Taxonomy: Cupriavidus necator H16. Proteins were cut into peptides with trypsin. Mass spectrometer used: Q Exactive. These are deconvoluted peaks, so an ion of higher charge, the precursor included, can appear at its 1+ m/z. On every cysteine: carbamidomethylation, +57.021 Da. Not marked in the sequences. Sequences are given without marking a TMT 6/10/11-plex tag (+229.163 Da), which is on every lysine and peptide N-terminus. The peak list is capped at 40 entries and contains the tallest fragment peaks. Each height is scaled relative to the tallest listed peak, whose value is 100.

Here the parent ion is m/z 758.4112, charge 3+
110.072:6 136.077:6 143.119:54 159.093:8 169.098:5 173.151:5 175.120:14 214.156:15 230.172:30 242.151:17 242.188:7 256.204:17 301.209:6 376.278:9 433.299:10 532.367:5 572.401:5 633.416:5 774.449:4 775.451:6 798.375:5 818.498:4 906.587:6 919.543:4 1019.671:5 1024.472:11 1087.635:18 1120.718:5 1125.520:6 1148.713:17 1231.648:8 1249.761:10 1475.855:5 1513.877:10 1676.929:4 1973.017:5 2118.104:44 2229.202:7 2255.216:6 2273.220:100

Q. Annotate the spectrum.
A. {"175.120": "y1 +R", "798.375": "y7", "1024.472": "y9 +PE", "1125.520": "y10 +T", "1973.017": "y15", "301.209": "b1 +A", "906.587": "b4 +TFK", "1019.671": "b5 +L", "1148.713": "b6 +E", "1249.761": "b7 +T", "1475.855": "b9 +PE", "1676.929": "b11 +SN", "1120.718": "a6", "2273.220": "parent", "136.077": "Imm-Y", "230.172": "whole tag"}

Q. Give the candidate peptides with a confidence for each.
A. ATFKLETPESNASTYR
Assignment confidence: 99%
Alternatives: -

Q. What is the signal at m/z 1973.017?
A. The peak at m/z 1973.017 belongs to y15, i.e. the last 15 residues (TFKLETPESNASTYR), charge 1+.

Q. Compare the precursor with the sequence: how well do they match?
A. Error in ppm: +0.6 (calculated m/z 758.4108).

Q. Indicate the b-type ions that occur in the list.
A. b1, b4, b5, b6, b7, b9 and b11.

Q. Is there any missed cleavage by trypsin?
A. missed=1; after K4.